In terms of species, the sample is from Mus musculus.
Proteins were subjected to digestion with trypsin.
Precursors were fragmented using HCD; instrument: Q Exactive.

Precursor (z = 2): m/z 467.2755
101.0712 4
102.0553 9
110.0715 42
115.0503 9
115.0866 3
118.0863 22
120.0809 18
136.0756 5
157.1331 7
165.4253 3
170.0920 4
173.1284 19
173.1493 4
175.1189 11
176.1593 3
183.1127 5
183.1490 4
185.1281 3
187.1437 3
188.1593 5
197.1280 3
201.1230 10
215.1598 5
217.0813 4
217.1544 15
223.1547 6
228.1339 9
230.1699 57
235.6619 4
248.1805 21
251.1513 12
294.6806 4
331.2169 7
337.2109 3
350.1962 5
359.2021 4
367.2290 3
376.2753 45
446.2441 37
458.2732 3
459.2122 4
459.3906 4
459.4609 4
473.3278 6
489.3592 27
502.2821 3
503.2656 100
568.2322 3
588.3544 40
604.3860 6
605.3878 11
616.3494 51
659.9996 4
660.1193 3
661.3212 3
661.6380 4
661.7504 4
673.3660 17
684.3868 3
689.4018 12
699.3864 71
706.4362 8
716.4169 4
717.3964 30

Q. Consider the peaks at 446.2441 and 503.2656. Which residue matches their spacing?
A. That is a gap of 57.0215, so it matches glycine (G) (residue mass 57.0215).

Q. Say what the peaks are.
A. b(3) (503.2656), b(5)-H2O (699.3864), cleaved tag (230.1699), b(4) (616.3494), a(4) (588.3544), b(2) (446.2441), b(5) (717.3964), y(1) (118.0863), y(2) (217.1544), a(5) (689.4018), b(1) (331.2169), prec-H2O 2+ (458.2732)

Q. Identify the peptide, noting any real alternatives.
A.
#1 (+229.16)-TDGITVV 0.95

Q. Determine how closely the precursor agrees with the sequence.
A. The calculated m/z equals 467.2764; accordingly, the error equals -1.8 ppm.

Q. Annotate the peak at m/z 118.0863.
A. The annotation at m/z 118.0863 is y(1), which stands for the last residue (V), charge 1+.

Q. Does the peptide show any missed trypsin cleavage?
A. No missed sites.